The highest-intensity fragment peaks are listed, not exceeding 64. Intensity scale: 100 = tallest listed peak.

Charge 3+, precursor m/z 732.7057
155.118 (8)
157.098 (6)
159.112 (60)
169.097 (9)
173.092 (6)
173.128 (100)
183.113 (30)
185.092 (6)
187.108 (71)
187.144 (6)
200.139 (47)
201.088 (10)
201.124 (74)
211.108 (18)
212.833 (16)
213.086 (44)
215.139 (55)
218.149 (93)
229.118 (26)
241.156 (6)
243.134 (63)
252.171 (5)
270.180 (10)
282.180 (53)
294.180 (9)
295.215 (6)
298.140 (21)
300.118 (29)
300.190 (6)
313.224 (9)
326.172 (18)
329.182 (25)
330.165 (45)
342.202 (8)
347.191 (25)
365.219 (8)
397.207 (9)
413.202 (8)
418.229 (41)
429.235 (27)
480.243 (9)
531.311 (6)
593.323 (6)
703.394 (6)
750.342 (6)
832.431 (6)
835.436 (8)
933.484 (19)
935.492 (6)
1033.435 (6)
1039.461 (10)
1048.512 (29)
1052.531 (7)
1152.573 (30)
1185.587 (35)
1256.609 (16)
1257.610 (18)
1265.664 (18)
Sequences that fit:
#1 VSIEVSPDLAHDTEATIAEAK, 0.99
Mods: none | Backbone bonds with an ion: 13 of 20 | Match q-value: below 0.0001 | Residues whose order the peaks leave open: V1-S2, V5-L9, A15-T16, A20-K21
Interpreted peaks: y2 = 218.149; y2-NH3 = 201.124; b2 = 187.108; internal-IE = 243.134; a2 = 159.112; internal-TI = 215.139; b3-H2O = 282.180; y2-H2O = 200.139; y3-NH3 = 330.165; internal-PD = 213.086; y4 = 418.229; y11 = 1185.587; y10 = 1048.512; internal-SPD = 300.118; b4 = 429.235; internal-EV = 229.118; y3 = 347.191; y3-H2O = 329.182; y9 = 933.484; internal-PDL = 326.172; internal-EV-H2O = 211.108; y12+i = 1257.610; y12 = 1256.609; internal-EA = 201.088; internal-PDLA = 397.207; b2-H2O = 169.097; internal-IEV = 342.202; internal-EVSP = 413.202; internal-TI-CO = 187.144; y7 = 703.394; internal-SP = 185.092; internal-SP-CO = 157.098; b3 = 300.190; y8 = 832.431; internal-AT = 173.092; y5 = 531.311

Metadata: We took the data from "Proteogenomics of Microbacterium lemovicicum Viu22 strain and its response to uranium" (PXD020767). The sample is from Microbacterium sp. LEw-1055. Recorded for this sample: strain: Viu22. Digestion protease: trypsin. Instrument: Q Exactive HF.